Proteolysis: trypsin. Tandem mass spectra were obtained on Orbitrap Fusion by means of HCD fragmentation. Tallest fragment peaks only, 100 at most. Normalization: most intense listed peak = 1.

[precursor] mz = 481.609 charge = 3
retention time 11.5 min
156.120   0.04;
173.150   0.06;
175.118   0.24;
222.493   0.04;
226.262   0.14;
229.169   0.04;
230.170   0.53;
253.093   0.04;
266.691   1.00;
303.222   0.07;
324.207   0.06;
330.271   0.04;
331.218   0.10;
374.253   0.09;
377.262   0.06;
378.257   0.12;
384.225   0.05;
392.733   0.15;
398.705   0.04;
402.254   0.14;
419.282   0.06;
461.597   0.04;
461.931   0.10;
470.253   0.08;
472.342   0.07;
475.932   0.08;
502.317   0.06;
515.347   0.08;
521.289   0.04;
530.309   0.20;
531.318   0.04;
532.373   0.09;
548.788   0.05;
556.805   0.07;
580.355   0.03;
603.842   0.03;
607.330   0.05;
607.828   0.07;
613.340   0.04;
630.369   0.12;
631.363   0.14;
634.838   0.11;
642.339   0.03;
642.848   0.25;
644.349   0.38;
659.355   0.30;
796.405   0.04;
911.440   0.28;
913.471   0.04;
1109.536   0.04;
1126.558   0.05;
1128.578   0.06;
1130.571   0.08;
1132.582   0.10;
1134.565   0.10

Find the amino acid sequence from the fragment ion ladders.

The uncharged mass of the precursor at m/z 481.609 (3+) is 1441.805 Da.

From a start of one proton (1.007), the b ions read from the N-terminal end:
b1 331.218: +330.211 = T with the terminal +229.16
b2 402.254: +71.036 = A
b3 530.309: +128.055 = Q
b4 659.355: +129.046 = E
b5 796.405: +137.050 = H
b6 911.440: +115.035 = D
From: last b ion; to: whole peptide (MH+ - H2O); difference: 513.36 = perhaps K(+229.16) + R (order unknown)

Putting the steps together: (tmt)-TAQEHD[513.36 Da]. This is not a full sequence.

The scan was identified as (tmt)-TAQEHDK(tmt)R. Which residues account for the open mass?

513.36 = K(tmt)R (calculated 513.359)
The peptide's calculated mass is 1441.804 Da.

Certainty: 0.99
Annotated peaks:
175.118,y1
230.170,whole tag
253.093,int(HD)
266.691,y2^2
303.222,a1
324.207,y3^2
331.218,b1
374.253,a2
384.225,y4-NH3^2
392.733,y4^2
398.705,b5^2
402.254,b2
475.932,precursor-NH3^3
502.317,a3
515.347,y2-NH3
521.289,y6^2
530.309,b3
532.373,y2
556.805,y7^2
630.369,y3-NH3
631.363,a4
642.339,b4-NH3
659.355,b4
796.405,b5
911.440,b6